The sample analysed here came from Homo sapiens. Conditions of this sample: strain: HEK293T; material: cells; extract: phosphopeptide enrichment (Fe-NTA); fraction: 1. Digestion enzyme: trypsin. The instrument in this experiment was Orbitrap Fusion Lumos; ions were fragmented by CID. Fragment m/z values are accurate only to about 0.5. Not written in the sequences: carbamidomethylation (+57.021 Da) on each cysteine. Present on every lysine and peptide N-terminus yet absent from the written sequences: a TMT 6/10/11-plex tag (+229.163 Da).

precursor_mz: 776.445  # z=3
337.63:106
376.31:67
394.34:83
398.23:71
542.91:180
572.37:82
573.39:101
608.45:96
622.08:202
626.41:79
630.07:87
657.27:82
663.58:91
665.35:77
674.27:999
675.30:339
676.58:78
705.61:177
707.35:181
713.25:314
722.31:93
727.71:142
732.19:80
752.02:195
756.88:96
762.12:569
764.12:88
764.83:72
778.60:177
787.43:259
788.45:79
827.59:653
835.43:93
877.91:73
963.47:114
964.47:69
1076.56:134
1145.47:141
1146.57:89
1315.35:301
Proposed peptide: PAPLVQQLS(ph)PSLLPNSK
Conf.: 98%
Modifications: phosphorylation on S9 | Molecular formula: C97[13C]8H178N23[15N]2O31P | Monoisotopic mass: 2326.3067 Da | Intensity explained: 70% | Precursor neutral mass: 2326.313 Da
Annotation:
337.63:106 = y4(2+)
376.31:67 = y1
394.34:83 = y5(2+)
398.23:71 = b2
542.91:180 = y8(2+)
572.37:82 = ?
573.39:101 = b9-98(2+)
608.45:96 = b4
622.08:202 = b10-98(2+) or b9(2+)
626.41:79 = y9(2+)
630.07:87 = ?
657.27:82 = y4-17
663.58:91 = ?
665.35:77 = b11-98(2+)
674.27:999 = y4
675.30:339 = y4 isotope
676.58:78 = ?
705.61:177 = ?
707.35:181 = b5
713.25:314 = ?
722.31:93 = b12-98(2+)
727.71:142 = ?
732.19:80 = ?
752.02:195 = ?
756.88:96 = ?
762.12:569 = b12-18(2+) or y12-98(2+)
764.12:88 = ?
764.83:72 = ?
778.60:177 = b13-98(2+)
787.43:259 = y5
788.45:79 = y5 isotope
827.59:653 = b13(2+)
835.43:93 = b6
877.91:73 = ?
963.47:114 = b7
964.47:69 = b7 isotope
1076.56:134 = b8
1145.47:141 = ?
1146.57:89 = ?
1315.35:301 = ?